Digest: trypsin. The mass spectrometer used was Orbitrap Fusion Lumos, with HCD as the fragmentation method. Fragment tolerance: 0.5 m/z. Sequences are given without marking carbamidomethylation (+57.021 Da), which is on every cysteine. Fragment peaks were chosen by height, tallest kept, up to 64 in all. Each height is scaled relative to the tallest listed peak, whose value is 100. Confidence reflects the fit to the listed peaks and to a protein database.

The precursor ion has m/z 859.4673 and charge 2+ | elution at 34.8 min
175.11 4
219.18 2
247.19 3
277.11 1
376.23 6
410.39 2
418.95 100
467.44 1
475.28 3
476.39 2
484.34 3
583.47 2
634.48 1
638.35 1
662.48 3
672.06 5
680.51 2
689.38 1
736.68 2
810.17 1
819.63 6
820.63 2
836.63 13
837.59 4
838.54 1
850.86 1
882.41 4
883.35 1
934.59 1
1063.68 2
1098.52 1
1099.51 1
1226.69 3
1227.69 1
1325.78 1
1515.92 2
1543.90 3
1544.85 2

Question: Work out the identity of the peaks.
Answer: {"y1": 175.11, "y4": 484.34, "y5": 583.47, "y7": 836.63, "y7++": 418.95, "y11++": 672.06, "b2": 247.19, "b3": 376.23, "b4": 475.28, "b5": 638.35, "b7": 882.41, "b13": 1543.90, "y7-NH3": 819.63, "y10-NH3": 1226.69, "a2": 219.18, "y7-NH3 13C": 820.63, "y7 13C": 837.59, "b7 13C": 883.35, "y10-NH3 13C": 1227.69, "b13 13C": 1544.85}

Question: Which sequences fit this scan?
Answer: VFEVYEDPRVPLVR, high